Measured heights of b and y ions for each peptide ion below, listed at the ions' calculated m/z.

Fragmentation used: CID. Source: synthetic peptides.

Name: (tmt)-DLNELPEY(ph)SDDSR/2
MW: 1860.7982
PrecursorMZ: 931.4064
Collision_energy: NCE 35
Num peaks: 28
262.151 70 y2
345.197 190 b1
377.178 160 y3
458.281 90 b2
476.158 20 y7 2+
492.205 10 y4
572.324 170 b3
579.237 40 y5
581.227 20 y9 2+
645.748 60 y10 2+
701.367 599 b4
702.769 170 y11 2+
759.311 30 y12 2+
814.451 999 b5
822.267 200 y6
911.504 50 b6
951.309 40 y7
1040.546 190 b7
1048.362 759 y8
1161.446 320 y9
1283.576 70 b8
1290.489 40 y10
1370.608 60 b9
1404.531 70 y11
1485.635 250 b10
1517.616 160 y12
1600.662 480 b11
1687.694 70 b12

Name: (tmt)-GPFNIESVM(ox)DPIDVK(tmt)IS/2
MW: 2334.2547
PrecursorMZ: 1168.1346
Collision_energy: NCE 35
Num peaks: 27
531.313 20 b3
576.392 100 y3
645.356 120 b4
675.460 360 y4
758.440 130 b5
790.487 80 y5
845.960 10 y13 2+
887.482 210 b6
903.571 10 y6
974.514 90 b7
976.516 10 y15 2+
1000.624 999 y7
1025.042 40 y16 2+
1059.071 350 b15 2+
1073.583 180 b8
1115.651 509 y8
1220.618 40 b9
1262.686 60 y9
1335.645 490 b10
1361.755 20 y10
1448.787 70 y11
1545.782 40 b12
1577.829 50 y12
1660.809 130 b13
1690.913 10 y13
1759.877 40 b14
1804.956 10 y14

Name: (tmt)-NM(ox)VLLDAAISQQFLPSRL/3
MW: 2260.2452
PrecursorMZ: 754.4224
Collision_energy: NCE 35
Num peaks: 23
288.203 17 y2
344.213 17 b1
472.288 999 y4
491.249 17 b2
538.298 50 y9 2+
585.372 150 y5
590.317 17 b3
594.840 33 y10 2+
630.359 17 y11 2+
665.878 50 y12 2+
703.401 83 b4
723.391 166 y13 2+
732.440 366 y6
816.485 33 b5
860.499 33 y7
931.512 17 b6
959.527 17 y17 2+
988.557 17 y8
1002.549 33 b7
1073.586 33 b8
1075.589 33 y9
1186.670 117 b9
1401.761 17 b11

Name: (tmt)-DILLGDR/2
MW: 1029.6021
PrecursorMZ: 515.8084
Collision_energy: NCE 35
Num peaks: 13
175.119 290 y1
230.629 50 y4 2+
343.713 20 y6 2+
345.197 300 b1
347.167 40 y3
458.281 170 b2
460.251 70 y4
571.365 420 b3
573.336 110 y5
684.449 360 b4
686.420 400 y6
741.471 130 b5
856.498 999 b6

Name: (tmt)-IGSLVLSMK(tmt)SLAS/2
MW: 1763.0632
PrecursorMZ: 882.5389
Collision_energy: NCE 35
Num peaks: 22
343.254 60 b1
400.276 20 b2
487.308 90 b3
582.847 30 y9 2+
600.392 140 b4
682.905 20 y11 2+
694.441 210 b9 2+
699.460 250 b5
734.461 100 y5
737.957 320 b10 2+
794.499 659 b11 2+
812.544 190 b6
830.018 999 b12 2+
865.501 100 y6
899.576 70 b7
952.534 190 y7
1030.617 20 b8
1065.618 210 y8
1164.686 130 y9
1277.770 40 y10
1364.802 30 y11
1421.823 120 y12

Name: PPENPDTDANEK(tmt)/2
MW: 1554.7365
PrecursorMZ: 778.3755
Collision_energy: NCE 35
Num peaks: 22
324.155 138 b3
376.276 344 y1
438.198 327 b4
453.740 17 y6 2+
505.318 207 y2
535.251 52 b5
559.780 258 y8 2+
616.801 172 y9 2+
619.361 190 y3
650.278 482 b6
681.323 34 y10 2+
690.398 999 y4
729.849 155 y11 2+
751.326 207 b7
805.425 190 y5
866.353 431 b8
906.473 431 y6
937.390 17 b9
1021.500 52 y7
1118.553 448 y8
1180.475 34 b11
1232.596 103 y9

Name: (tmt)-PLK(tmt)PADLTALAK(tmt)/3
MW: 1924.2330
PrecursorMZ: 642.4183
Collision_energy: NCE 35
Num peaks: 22
376.276 110 y1
399.286 240 b3 2+
440.307 40 b2
447.313 190 y2
483.331 60 b5 2+
540.845 999 b6 2+
560.397 170 y3
564.845 10 y9 2+
597.387 170 b7 2+
631.434 130 y4
647.910 70 b8 2+
683.429 310 b9 2+
732.482 120 y5
739.971 230 b10 2+
743.474 70 y10 2+
775.490 110 b11 2+
797.565 40 b3
800.016 20 y11 2+
845.566 400 y6
960.593 30 y7
1080.682 10 b6
1128.683 120 y9

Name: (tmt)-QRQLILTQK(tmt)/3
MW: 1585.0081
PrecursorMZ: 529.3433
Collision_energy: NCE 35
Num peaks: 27
252.671 40 y2 2+
257.669 100 b2 2+
303.195 70 y3 2+
321.698 160 b3 2+
358.229 40 b1
359.737 10 y4 2+
376.276 559 y1
378.240 380 b4 2+
416.279 40 y5 2+
434.782 529 b5 2+
472.821 120 y6 2+
491.324 759 b6 2+
504.334 569 y2
514.330 749 b2
541.848 240 b7 2+
605.382 999 y3
605.877 360 b8 2+
614.901 390 y8 2+
642.388 50 b3
718.466 490 y4
755.473 60 b4
831.550 90 y5
868.557 150 b5
944.634 30 y6
981.641 60 b6
1072.693 40 y7
1082.688 20 b7

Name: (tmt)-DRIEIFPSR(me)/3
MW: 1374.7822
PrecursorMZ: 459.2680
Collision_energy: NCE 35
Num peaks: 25
138.587 10 y2 2+
187.113 10 y3 2+
189.135 250 y1
251.153 220 b2 2+
260.648 40 y4 2+
276.167 30 y2
307.695 70 b3 2+
345.197 280 b1
372.216 629 b4 2+
373.219 480 y3
428.758 360 b5 2+
438.253 120 y7 2+
501.298 170 b2
502.292 999 b6 2+
516.303 999 y8 2+
520.288 410 y4
550.819 220 b7 2+
594.335 589 b8 2+
614.382 10 b3
633.372 559 y5
743.425 20 b4
762.414 120 y6
856.509 60 b5
875.499 90 y7
1003.577 80 b6

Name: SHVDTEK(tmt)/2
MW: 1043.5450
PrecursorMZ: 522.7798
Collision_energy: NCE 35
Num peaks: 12
225.098 589 b2
324.167 759 b3
376.276 330 y1
410.734 50 y5 2+
439.194 190 b4
479.264 190 y6 2+
505.318 999 y2
540.241 110 b5
606.366 250 y3
669.284 150 b6
721.393 799 y4
820.461 869 y5